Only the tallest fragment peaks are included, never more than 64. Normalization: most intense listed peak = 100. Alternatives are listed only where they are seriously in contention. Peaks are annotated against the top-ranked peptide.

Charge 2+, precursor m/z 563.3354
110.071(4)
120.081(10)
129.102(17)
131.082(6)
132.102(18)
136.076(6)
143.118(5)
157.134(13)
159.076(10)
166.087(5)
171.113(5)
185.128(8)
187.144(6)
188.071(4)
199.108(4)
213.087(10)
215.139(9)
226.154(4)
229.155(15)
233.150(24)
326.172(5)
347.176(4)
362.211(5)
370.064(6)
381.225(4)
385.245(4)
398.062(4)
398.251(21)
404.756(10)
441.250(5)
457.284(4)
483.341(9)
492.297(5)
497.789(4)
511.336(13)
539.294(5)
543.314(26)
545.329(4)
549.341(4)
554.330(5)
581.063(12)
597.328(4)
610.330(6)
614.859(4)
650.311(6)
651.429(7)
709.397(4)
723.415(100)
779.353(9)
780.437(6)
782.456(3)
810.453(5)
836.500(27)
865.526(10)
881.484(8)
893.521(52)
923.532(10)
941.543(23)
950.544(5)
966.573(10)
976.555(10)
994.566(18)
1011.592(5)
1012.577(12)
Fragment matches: 131.082 [internal GT-CO]; 132.102 [y1]; 143.118 [internal LG-CO]; 157.134 [a2]; 159.076 [internal GT]; 171.113 [internal LG]; 185.128 [b2]; 213.087 [internal PD]; 215.139 [y2-H2O]; 233.150 [y2]; 326.172 [internal IPD]; 362.211 [b7^2+]; 381.225 [b4-NH3]; 385.245 [y4-H2O]; 398.251 [b4]; 483.341 [a5]; 497.789 [b10^2+]; 511.336 [b5]; 554.330 [p-H2O^2+]; 597.328 [y6-H2O]; 723.415 [b7]; 836.500 [b8]; 865.526 [a9]; 893.521 [b9]; 923.532 [y9-H2O]; 941.543 [y9]; 966.573 [a10]; 976.555 [b10-H2O]; 994.566 [b10]; 1012.577 [y10]
Best candidate: LAGRIPDLGTL (confident, 99%)
Formula: C50H88N14O15
Intensity explained: 66%
Backbone bonds with an ion: 8 of 10
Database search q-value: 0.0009
From protein: Protein F37C4.5 (CELE_ZK1055.7, O76449)
Protein's organism: Caenorhabditis elegans
Observed mass: 1124.656 Da

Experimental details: Source organism: Caenorhabditis elegans. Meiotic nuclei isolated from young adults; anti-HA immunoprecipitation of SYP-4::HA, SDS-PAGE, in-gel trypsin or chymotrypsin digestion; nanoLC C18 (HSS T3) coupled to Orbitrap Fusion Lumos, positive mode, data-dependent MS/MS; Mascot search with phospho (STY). Conditions of this sample: strain: syp-4::ha(ie29); gfp::cosa-1(meIs8); genotype: HA-tagged SYP-4, GFP-tagged COSA-1; material: meiotic nuclei from germline; time: young adult (48 hours after L1); medium: peptone-enriched nematode growth medium with E. coli OP50; treatment: bait: anti-HA antibody (SYP-4::HA); extract: anti-HA immunoprecipitation, in-gel digestion. The digesting enzyme was chymotrypsin.